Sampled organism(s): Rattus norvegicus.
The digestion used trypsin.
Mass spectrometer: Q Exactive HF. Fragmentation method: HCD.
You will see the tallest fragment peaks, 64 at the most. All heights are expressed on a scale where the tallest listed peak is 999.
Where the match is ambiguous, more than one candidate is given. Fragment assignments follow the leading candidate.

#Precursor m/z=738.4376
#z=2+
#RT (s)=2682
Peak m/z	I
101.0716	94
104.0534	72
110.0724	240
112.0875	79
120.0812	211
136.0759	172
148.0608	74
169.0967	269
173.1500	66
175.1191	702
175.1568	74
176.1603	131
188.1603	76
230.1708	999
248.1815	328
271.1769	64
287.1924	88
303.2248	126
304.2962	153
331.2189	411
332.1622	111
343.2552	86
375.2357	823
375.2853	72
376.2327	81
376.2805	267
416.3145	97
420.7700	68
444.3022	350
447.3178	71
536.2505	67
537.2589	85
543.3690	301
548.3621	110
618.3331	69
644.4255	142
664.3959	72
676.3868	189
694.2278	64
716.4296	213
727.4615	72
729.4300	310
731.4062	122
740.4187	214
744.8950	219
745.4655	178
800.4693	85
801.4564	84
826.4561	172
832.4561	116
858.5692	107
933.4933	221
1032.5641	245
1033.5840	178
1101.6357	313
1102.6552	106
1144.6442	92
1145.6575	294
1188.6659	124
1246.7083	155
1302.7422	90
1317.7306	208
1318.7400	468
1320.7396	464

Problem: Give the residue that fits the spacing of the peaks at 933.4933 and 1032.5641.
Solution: Observed 99.0708, residue mass 99.0684, matched to valine (V).

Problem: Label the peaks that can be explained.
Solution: immonium Q (101.0716) | immonium R-NH3 (112.0875) | y1 (175.1191) | tag ion (230.1708) | y2-NH3 (271.1769) | a1 (303.2248) | b1 (331.2189) | y3 (375.2357) | b2 (444.3022) | b3 (543.3690) | b4 (644.4255) | b5-H2O (727.4615) | p-H2O++ (729.4300) | y6 (731.4062) | b5 (745.4655) | y7 (832.4561) | y8 (933.4933) | y9 (1032.5641) | b8 (1101.6357) | y10 (1145.6575) | b9 (1188.6659)

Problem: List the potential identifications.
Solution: (tmt)-TIVTTLQDSIR
Confidence: 99%

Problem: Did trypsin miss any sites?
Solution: None were missed.